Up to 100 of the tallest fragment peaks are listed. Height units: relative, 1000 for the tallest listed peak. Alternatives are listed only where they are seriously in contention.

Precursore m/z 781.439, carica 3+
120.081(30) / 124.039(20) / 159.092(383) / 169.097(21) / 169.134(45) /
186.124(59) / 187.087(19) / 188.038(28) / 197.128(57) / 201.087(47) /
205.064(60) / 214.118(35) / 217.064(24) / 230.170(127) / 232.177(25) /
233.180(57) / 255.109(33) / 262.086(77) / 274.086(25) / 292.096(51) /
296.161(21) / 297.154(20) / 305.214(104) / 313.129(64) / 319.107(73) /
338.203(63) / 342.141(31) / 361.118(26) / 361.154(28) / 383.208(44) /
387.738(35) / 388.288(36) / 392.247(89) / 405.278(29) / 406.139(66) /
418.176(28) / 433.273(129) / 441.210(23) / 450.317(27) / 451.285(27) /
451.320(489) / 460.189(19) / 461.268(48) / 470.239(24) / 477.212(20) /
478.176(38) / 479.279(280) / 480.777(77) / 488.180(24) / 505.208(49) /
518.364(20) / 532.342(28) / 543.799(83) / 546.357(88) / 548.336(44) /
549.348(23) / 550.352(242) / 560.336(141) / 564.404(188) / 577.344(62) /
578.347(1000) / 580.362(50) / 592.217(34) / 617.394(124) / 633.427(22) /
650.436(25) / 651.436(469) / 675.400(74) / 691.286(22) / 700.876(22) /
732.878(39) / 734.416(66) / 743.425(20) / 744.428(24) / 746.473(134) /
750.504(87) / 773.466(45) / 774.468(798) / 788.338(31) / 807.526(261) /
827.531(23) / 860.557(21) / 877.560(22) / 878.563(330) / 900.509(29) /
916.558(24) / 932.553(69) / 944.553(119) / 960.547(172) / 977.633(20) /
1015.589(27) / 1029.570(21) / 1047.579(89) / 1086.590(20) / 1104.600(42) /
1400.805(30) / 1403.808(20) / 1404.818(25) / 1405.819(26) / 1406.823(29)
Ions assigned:
ion	m/z
b3	578.347
b5	774.468
y1	451.320
y3	651.436
immonium W	159.092
y6	878.563
b2	479.279
y5	807.526
a3	550.352
y2	564.404
b6	960.547
b3-H2O	560.336
a5	746.473
whole tag	305.214
b1	392.247
b7	1047.579
y4	750.504
int. M[+15.9949]N	262.086
b4	675.400
int. GM[+15.9949]N	319.107
a6	932.553
int. SGM[+15.9949]N	406.139
int. GM[+15.9949]	205.064
int. NV-CO	186.124
int. VP	197.128
int. SGM[+15.9949]	292.096
b2-H2O	461.268
int. VP-CO	169.134
int. PVW	383.208
b8	1104.600
int. WSGM[+15.9949]	478.176
int. NV	214.118
int. M[+15.9949]NV	361.154
int. GM[+15.9949]NV	418.176
a2	451.285
int. SGM[+15.9949]-H2O	274.086
int. PVWS	470.239
y3-H2O	633.427
y6-H2O	860.557
b7-H2O	1029.570
b8-H2O	1086.590
y7	977.633
Best hit: [+304.2071]-SSVPVWSGM[+15.9949]NVAGVSLK[+304.2071] [0.99]
Mods: a TMTpro tag on the N-terminus, oxidation on M9 and a TMTpro tag on K17
Cleavages seen: 15 of 16
From protein: L-lactate dehydrogenase A chain (LDHA, P00338)
Location: 196-212
Species: Homo sapiens
Measured neutral mass: 2341.295 Da

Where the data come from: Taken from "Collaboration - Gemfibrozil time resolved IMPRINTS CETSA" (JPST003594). Sample from Homo sapiens. Conditions of this sample: strain: PC3; fraction: 17. Cleaved with trypsin. Mass spectrometer: Q Exactive. Fragmentation method: HCD.